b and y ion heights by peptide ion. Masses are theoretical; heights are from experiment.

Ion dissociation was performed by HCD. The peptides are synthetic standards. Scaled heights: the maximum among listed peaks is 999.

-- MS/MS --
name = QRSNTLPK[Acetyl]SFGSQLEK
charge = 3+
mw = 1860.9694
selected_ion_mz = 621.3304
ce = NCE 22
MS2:
147.113   30 y1
294.148   60 b5^2
350.690   110 b6^2
404.714   20 y7^2
448.230   30 y8^2
484.270   100 b8^2
527.786   60 b9^2
581.809   999 y10^2
587.290   200 b5
601.320   10 b10^2
604.330   20 y5
638.351   20 y11^2
661.352   110 y6
700.374   509 b6
793.918   30 b14^2
808.420   80 y7
858.439   30 b15^2
895.452   160 y8
967.532   10 b8
1065.557   30 y9
1162.610   340 y10

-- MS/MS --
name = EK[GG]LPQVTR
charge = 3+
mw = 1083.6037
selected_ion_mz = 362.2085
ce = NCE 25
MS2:
175.119   110 y1
188.121   20 y3^2
243.140   30 b3^2
276.167   450 y2
291.666   30 b4^2
300.677   450 y5^2
355.695   10 b5^2
357.219   50 y6^2
372.188   180 b2
375.235   999 y3
485.272   400 b3
503.294   330 y4
582.325   40 b4
600.346   370 y5
710.383   60 b5
713.430   30 y6

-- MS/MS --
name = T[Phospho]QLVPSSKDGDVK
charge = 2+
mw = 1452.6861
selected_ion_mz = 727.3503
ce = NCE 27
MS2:
147.113   40 y1
246.181   100 y2
310.080   40 b2
418.230   40 y4
423.164   100 b3
466.738   50 y9^2
516.272   50 y10^2
522.232   40 b4
533.257   20 y5
572.814   40 y11^2
636.843   30 y12^2
661.352   30 y6
835.416   10 y8
932.468   999 y9
1031.537   280 y10
1144.621   80 y11
1208.520   10 b11